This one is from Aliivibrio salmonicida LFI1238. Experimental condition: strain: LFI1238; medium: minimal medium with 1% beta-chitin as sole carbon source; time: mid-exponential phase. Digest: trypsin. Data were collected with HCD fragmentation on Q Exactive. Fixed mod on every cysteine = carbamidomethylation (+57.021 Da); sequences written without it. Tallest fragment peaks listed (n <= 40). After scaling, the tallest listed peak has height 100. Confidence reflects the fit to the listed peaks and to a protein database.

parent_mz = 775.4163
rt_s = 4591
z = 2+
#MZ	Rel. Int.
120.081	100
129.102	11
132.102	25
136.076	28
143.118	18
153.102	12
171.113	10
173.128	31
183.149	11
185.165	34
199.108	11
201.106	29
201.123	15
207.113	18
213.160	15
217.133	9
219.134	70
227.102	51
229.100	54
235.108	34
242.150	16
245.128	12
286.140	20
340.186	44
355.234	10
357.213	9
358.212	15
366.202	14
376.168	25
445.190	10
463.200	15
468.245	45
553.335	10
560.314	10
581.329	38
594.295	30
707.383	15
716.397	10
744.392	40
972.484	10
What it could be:
  IVPELQLYPMFSI | 90%
Calculated mass: 1548.8262 Da; Precursor error: -5.2 ppm; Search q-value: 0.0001; Taxon: Aliivibrio salmonicida; Precursor neutral mass: 1548.818 Da; Residues the ladder does not order: I1-V2, P3-Y8, P9-M10
Ions assigned: immonium F at 120.081; y1 at 132.102; immonium Y at 136.076; a2 at 185.165; y2-18 at 201.123; b2 at 213.160; y2 at 219.134; int. PEL at 340.186; int. LQL at 355.234; y3 at 366.202; int. PMF at 376.168; int. PMFS at 463.200; int. PELQ at 468.245; int. PELQL at 581.329; y5 at 594.295; int. PELQLY at 744.392